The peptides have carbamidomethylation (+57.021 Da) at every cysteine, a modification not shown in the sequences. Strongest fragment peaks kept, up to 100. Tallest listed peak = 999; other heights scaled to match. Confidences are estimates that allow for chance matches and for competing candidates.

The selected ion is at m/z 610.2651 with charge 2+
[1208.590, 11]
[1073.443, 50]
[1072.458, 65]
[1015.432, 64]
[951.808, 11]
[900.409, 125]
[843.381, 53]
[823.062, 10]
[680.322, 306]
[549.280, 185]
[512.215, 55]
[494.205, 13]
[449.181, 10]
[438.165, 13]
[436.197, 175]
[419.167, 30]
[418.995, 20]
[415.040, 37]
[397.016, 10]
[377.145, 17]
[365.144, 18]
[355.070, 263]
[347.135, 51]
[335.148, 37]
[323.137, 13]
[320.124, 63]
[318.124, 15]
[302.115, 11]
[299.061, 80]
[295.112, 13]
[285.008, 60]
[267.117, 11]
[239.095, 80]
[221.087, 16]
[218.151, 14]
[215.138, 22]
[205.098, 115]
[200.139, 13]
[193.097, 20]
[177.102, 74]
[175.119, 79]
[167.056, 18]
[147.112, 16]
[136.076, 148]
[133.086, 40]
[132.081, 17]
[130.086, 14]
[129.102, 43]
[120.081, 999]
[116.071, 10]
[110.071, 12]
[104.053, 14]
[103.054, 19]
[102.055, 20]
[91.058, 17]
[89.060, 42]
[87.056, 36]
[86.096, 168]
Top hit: FGDGYMITCR
Reliability: confident
Modifications: only the fixed ones; Elemental formula: C52H78N14O16S2; Calculated monoisotopic mass: 1218.5162 Da; Bond coverage: 9 of 9; Neutral mass: 1218.516 Da; Order not shown by the fragments: none
What each peak is: 175.119 is y1, 335.148 is y2, 436.197 is y3, 549.280 is y4, 680.322 is y5, 843.381 is y6, 900.409 is y7, 1015.432 is y8, 1072.458 is y9, 205.098 is b2, 320.124 is b3, 377.145 is b4, 318.124 is y2-NH3, 419.167 is y3-NH3, 302.115 is b3-H2O, 177.102 is a2, 215.138 is internal IT, 267.117 is internal YM-CO, 295.112 is internal YM, 86.096 is imm L/I, 104.053 is imm M, 120.081 is imm F, 136.076 is imm Y

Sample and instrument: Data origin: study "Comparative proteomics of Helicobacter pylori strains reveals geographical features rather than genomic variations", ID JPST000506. Sample conditions: organism: Helicobacter pylori. The digesting enzyme was trypsin.